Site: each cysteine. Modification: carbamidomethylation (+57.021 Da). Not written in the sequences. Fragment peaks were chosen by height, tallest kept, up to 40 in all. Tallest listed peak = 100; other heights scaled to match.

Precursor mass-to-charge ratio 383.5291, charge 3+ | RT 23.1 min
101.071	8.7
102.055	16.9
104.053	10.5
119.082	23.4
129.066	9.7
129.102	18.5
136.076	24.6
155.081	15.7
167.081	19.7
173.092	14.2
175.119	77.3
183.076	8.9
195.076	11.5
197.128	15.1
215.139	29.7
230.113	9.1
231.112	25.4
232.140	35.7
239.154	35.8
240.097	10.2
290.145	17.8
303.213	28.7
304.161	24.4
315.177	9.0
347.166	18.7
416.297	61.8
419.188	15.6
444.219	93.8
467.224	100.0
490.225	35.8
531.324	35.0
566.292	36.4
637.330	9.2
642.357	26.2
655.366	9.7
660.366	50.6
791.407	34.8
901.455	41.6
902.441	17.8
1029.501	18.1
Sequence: TQQMEDLKR (0.99)
Modifications: none
Formula: C46H81N15O17S
Calculated monoisotopic mass: 1147.5656 Da
Intensity explained: 38%
Cleavages seen: 7 of 8
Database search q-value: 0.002
Protein: Myosin-6 (Myh6, Q02566)
Taxon: Mus musculus
Neutral mass: 1147.565 Da
Annotation: immonium Q 101.071, immonium E 102.055, immonium M 104.053, y1 175.119, b2 230.113, y2 303.213, y3 416.297, y4 531.324, y5-H2O 642.357, y5 660.366, y6 791.407, y7-H2O 901.455, y7-NH3 902.441

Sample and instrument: Sample: Mus musculus. Sample conditions: material: heart. The sample was digested using trypsin. Measured on Q Exactive.